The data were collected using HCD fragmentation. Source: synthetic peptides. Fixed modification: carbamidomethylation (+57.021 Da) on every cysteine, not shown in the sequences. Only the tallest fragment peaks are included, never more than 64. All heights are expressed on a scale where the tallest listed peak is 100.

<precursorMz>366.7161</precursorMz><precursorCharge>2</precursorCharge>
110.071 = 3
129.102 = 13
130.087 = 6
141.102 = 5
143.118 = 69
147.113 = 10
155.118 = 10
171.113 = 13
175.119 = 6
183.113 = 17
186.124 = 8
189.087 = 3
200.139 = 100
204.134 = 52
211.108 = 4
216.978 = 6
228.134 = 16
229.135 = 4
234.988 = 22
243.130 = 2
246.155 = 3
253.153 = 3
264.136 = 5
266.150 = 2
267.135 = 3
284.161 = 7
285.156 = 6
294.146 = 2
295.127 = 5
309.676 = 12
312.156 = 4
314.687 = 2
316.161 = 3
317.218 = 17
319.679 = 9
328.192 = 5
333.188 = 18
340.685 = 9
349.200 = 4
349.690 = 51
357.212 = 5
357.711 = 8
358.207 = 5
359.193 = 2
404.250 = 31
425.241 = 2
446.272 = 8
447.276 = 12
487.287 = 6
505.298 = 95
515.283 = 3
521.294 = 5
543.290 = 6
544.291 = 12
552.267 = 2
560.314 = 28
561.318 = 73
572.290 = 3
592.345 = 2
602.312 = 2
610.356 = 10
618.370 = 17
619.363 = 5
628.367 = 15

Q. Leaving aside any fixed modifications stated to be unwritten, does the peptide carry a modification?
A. Negative.

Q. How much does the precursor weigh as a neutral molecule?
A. (m/z − 1.00728) × 2 = 731.418 Da.

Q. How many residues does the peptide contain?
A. Length: 7 residues.

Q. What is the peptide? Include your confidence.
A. NLTSIGK
Probability correct: 99%
Other candidates: nothing close

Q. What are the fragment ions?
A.
ion	m/z
y1-H2O	129.10
y1-NH3	130.09
y1	147.11
y2-H2O	186.12
internal-TS	189.09
a2	200.14
y2	204.13
b2-NH3	211.11
b2	228.13
y5 2+	253.15
b3-NH3	312.16
y3	317.22
precursor-H2O 2+	357.71
precursor-NH3 2+	358.21
internal-TSIG	359.19
y4	404.25
y5-H2O	487.29
y5	505.30
Probable second peptide in the scan: GINISAR/2 at m/z 365.71, with b2 171.11, y1 175.12, y2 246.16, b3 285.16, y3 333.19, y4 446.27, y5 560.31